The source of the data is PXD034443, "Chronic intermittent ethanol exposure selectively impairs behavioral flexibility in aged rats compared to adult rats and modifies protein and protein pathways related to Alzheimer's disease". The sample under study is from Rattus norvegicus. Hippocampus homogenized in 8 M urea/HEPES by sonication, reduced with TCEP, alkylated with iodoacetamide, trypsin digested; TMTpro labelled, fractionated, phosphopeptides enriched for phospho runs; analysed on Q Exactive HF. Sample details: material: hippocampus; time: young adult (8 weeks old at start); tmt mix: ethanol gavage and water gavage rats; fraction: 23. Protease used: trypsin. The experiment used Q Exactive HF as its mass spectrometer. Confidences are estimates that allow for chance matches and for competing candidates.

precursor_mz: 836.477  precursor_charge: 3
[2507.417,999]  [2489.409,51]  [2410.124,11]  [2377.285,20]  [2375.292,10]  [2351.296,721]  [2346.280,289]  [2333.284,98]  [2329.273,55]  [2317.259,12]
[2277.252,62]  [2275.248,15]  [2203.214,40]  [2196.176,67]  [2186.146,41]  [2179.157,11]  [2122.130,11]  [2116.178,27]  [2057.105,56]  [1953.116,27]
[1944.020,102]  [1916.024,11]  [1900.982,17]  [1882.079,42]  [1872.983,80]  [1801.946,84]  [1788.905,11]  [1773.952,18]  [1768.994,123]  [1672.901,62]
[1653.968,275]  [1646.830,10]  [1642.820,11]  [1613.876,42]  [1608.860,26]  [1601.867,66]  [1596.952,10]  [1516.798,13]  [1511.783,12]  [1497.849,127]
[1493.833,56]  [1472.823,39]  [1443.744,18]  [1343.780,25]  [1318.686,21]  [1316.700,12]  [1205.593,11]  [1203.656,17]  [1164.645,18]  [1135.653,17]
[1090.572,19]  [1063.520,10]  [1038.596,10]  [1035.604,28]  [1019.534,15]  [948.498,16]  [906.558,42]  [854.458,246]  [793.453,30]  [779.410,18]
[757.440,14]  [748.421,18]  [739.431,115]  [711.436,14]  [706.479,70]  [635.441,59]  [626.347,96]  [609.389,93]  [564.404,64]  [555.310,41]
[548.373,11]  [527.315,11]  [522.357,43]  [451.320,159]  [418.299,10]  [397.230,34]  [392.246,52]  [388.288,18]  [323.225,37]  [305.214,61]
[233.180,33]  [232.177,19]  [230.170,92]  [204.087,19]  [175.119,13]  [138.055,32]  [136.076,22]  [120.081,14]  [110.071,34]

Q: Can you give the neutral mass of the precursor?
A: 2506.409 Da, obtained as 3 × (m/z − 1.00728).

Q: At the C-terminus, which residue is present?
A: Lysine, written K.

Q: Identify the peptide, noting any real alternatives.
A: (+304.21)-SYALN(+0.98)GK(+304.21)EEAEAALK(+304.21)
How sure: high, 99%

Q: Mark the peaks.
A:
2507.417	p
1653.968	y10
854.458	b5
451.320	y1
1768.994	y11
739.431	b4
1944.020	b13
626.347	b3
1801.946	b11
1872.983	b12
706.479	y4
1601.867	b9
564.404	y2
1672.901	b10
305.214	intact tag
635.441	y3
2057.105	b14
392.246	b1
1882.079	y12
906.558	y6
555.310	b2
1472.823	b8
1035.604	y7
2116.178	y14
1953.116	y13
1343.780	b7
136.076	imm Y
1164.645	y8
1773.952	a11
748.421	GK(+304.21)EE internal
711.436	a4
527.315	a2
1916.024	a13
1596.952	y9

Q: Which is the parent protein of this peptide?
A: Regulator of microtubule dynamics protein 3 (Rmdn3, Q66H15), residues 300 to 314.